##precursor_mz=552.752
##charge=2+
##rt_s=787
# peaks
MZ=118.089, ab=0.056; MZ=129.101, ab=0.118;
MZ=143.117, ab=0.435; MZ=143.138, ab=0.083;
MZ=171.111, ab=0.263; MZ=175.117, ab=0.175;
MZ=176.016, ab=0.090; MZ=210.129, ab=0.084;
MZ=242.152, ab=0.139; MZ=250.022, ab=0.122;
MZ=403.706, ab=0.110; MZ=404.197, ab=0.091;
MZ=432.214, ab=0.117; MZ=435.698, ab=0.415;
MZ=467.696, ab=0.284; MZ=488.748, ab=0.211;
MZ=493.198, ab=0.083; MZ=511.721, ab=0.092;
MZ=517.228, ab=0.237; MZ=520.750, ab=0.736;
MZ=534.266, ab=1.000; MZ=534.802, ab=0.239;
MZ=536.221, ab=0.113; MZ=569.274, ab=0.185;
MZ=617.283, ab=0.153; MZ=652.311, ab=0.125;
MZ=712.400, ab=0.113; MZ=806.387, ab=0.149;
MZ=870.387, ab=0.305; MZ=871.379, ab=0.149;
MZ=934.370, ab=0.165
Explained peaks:
mz,ion
520.75,precursor-CH4SO^2
143.12,a2
870.39,y7-CH4SO
467.70,y7^2
171.11,b2
517.23,y8^2
569.27,y4
175.12,y1
934.37,y7
242.15,b3
652.31,y5-CH4SO
432.21,y3
536.22,b5
Peptide call: AVAM[+15.9949]M[+15.9949]HQER
Certainty: 0.99
Molecular formula: C43H73N15O15S2
Calculated mass: 1103.4852 Da
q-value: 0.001
Protein's organism: Homo sapiens
Observed mass: 1103.489 Da
Residues the ladder does not order: Q7-E8

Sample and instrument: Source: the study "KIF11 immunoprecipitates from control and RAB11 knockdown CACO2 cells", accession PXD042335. The biological source of the sample is Homo sapiens. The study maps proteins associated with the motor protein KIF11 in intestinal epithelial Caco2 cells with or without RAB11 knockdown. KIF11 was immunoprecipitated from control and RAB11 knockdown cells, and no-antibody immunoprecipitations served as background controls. Recorded for this sample: strain: Caco2; material: cell lysate immunoprecipitate. Protease used: trypsin. Precursors were fragmented using HCD; instrument: Q Exactive HF.